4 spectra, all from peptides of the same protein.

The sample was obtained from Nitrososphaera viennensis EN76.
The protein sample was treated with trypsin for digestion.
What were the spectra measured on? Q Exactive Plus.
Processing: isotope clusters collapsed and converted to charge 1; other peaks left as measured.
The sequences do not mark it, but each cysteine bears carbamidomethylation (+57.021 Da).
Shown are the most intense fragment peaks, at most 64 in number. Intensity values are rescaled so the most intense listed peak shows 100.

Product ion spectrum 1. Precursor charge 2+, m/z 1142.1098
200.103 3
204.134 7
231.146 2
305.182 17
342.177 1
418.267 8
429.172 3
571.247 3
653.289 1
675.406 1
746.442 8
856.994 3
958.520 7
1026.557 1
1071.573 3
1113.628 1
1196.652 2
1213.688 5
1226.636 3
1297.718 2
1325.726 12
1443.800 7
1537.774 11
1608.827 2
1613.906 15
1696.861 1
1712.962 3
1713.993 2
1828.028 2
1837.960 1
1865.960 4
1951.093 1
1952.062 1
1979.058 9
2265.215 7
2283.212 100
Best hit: AAAQNDVGIMVRVPDASGLLTGK
Match confidence: 99%
Also possible: n/a
Peak annotations:
- internal AQ, 200.103
- y2, 204.134
- y3, 305.182
- b4, 342.177
- y4, 418.267
- internal AQND, 429.172
- b6, 571.247
- b7-17, 653.289
- y7, 675.406
- y8, 746.442
- y17^2, 856.994
- y10, 958.520
- y20-18^2, 1026.557
- y12-17, 1196.652
- y12, 1213.688
- b12, 1226.636
- y14, 1443.800
- b15, 1537.774
- b16, 1608.827
- y16, 1613.906
- y17, 1712.962
- a19, 1837.960
- b19, 1865.960
- b20, 1979.058
- parent, 2283.212

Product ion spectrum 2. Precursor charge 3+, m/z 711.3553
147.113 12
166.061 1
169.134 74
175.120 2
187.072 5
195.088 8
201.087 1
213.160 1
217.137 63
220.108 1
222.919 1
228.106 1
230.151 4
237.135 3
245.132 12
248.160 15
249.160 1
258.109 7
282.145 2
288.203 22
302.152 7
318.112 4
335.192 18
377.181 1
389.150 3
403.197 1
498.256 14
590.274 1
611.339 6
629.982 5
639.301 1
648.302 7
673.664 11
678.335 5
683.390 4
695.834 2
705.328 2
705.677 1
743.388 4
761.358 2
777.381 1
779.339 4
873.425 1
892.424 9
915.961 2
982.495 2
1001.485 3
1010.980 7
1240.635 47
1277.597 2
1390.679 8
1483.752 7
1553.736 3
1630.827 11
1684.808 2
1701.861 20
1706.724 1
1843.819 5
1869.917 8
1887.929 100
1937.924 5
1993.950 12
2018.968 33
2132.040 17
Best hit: LMGEAFKDMRNEVIYSTK
Match confidence: 99%
Also possible: n/a
Peak annotations:
- y1, 147.113
- internal GE, 187.072
- internal EA, 201.087
- internal VI, 213.160
- a2, 217.137
- y2-18, 230.151
- b2, 245.132
- y2, 248.160
- internal GEA, 258.109
- b3, 302.152
- internal MGE, 318.112
- y3, 335.192
- internal MGEA, 389.150
- y4, 498.256
- y5, 611.339
- y16^3, 629.982
- y17^3, 673.664
- y11^2, 678.335
- parent-17^3, 705.677
- b13^2, 761.358
- b8, 892.424
- y15^2, 915.961
- y10, 1240.635
- y12, 1483.752
- y13, 1630.827
- y14, 1701.861
- y16-18, 1869.917
- y16, 1887.929
- y17, 2018.968
- parent, 2132.040

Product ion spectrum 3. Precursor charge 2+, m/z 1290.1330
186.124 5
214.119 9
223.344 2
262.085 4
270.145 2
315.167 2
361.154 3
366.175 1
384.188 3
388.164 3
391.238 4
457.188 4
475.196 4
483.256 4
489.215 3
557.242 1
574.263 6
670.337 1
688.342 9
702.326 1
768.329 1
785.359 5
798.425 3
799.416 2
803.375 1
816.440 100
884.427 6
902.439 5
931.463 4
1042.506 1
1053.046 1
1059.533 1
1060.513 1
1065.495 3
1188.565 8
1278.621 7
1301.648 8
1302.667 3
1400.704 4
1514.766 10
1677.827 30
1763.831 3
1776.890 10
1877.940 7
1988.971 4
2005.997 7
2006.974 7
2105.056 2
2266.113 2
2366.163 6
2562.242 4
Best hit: NVTCVQTVYNVLEQDPGRDLMK
Match confidence: 99%
Also possible: n/a
Peak annotations:
- a2, 186.124
- b2, 214.119
- internal TC, 262.085
- b3, 315.167
- internal VTC, 361.154
- internal CVQ, 388.164
- y3, 391.238
- b4-18, 457.188
- b4, 475.196
- internal TCVQ, 489.215
- b5-17, 557.242
- b5, 574.263
- internal PGRDLM, 670.337
- b6, 702.326
- b7-18, 785.359
- y7-18, 798.425
- y7-17, 799.416
- b7, 803.375
- y7, 816.440
- b8-18, 884.427
- b8, 902.439
- y8, 931.463
- y9-17, 1042.506
- y18^2, 1053.046
- y9, 1059.533
- b9, 1065.495
- y10, 1188.565
- b11, 1278.621
- y11, 1301.648
- y12, 1400.704
- y13, 1514.766
- y14, 1677.827
- b15, 1763.831
- y15, 1776.890
- y16, 1877.940
- y17-17, 1988.971
- y17, 2005.997
- y18, 2105.056
- y20, 2366.163

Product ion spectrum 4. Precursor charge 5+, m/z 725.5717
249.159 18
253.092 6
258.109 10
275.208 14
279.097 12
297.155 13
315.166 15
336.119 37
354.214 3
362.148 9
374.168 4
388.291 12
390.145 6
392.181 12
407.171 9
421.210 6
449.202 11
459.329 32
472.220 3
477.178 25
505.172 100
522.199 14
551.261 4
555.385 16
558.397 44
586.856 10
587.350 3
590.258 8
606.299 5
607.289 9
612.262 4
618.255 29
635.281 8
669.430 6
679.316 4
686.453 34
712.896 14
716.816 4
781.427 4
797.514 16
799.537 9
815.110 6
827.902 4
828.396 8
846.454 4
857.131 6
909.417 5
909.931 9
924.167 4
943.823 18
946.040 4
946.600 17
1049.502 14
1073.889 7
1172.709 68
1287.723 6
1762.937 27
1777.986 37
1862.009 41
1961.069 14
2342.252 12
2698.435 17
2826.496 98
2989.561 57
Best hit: WGYDLYGAEQVGHQELPQKHDPEFLQVALKK
Match confidence: 99%
Also possible: n/a
Peak annotations:
- internal HD, 253.092
- internal EQ, 258.109
- y2, 275.208
- internal YD, 279.097
- internal GYD, 336.119
- internal PQK, 354.214
- internal PEF, 374.168
- y3, 388.291
- internal YDL, 392.181
- b3, 407.171
- internal GYDL, 449.202
- y4, 459.329
- b4, 522.199
- y5, 558.397
- y10^2, 586.856
- internal PQKHD, 606.299
- a5, 607.289
- b5, 635.281
- y6-17, 669.430
- y6, 686.453
- y12^2, 712.896
- y20^3, 781.427
- y7, 799.537
- y22^3, 857.131
- y16^2, 946.040
- y8, 946.600
- y10, 1172.709
- y11, 1287.723
- y15, 1777.986
- y20, 2342.252
- y23, 2698.435
- y25, 2826.496
- y26, 2989.561

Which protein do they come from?
Voltage-gated potassium channel beta subunit family protein (NVIE_029640, A0A060HW33).

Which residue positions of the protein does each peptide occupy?
LMGEAFKDMRNEVIYSTK (66-83), WGYDLYGAEQVGHQELPQKHDPEFLQVALKK (84-114), NVTCVQTVYNVLEQDPGRDLMK (180-201), AAAQNDVGIMVRVPDASGLLTGK (202-224).

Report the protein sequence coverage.
Coverage: 94 of 329 residues, 29%.